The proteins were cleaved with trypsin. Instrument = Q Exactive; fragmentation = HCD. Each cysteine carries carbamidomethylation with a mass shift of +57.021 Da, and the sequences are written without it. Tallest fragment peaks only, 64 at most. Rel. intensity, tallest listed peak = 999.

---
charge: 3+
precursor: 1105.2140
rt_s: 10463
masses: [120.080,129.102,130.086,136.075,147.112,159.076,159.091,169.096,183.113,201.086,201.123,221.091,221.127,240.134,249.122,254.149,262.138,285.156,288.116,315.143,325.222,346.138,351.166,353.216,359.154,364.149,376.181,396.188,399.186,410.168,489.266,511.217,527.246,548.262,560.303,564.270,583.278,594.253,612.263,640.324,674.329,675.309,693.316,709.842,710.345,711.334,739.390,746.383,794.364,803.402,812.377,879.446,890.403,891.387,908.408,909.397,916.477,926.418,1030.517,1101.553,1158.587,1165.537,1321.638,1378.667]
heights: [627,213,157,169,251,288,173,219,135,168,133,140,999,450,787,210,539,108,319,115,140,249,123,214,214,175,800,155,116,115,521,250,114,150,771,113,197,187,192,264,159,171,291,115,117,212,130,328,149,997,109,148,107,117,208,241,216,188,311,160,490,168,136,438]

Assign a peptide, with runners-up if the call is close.
TFFDTVTNPAAISAEVGTLGYGANIGWALNDK 0.99

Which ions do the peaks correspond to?
imm. F = 120.080 | y1-H2O = 129.102 | y1-NH3 = 130.086 | imm. Y = 136.075 | y1 = 147.112 | SA internal = 159.076 | imm. W = 159.091 | PA internal = 169.096 | TV-H2O internal = 183.113 | AE internal = 201.086 | TV internal = 201.123 | GY internal = 221.091 | a2 = 221.127 | PAA internal = 240.134 | b2 = 249.122 | y2 = 262.138 | NIG internal = 285.156 | SAE internal = 288.116 | GWA internal = 315.143 | FDT-H2O internal = 346.138 | PAAI internal = 353.216 | y3-NH3 = 359.154 | FDT internal = 364.149 | y3 = 376.181 | b3 = 396.188 | FFD internal = 410.168 | y4 = 489.266 | b4 = 511.217 | y5 = 560.303 | b5-H2O = 594.253 | b5 = 612.263 | b6-H2O = 693.316 | b6 = 711.334 | y6 = 746.383 | b7-H2O = 794.364 | y7 = 803.402 | b7 = 812.377 | b8-H2O = 908.408 | b8-NH3 = 909.397 | y8 = 916.477 | b8 = 926.418 | y9 = 1030.517 | y10 = 1101.553 | y11 = 1158.587 | b11 = 1165.537 | y12 = 1321.638 | y13 = 1378.667

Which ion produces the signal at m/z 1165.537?
At m/z 1165.537: b11, corresponding to the first 11 residues (TFFDTVTNPAA), charge 1+.

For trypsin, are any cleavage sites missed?
There are none.

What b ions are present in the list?
b2, b3, b4, b5, b6, b7, b8 and b11.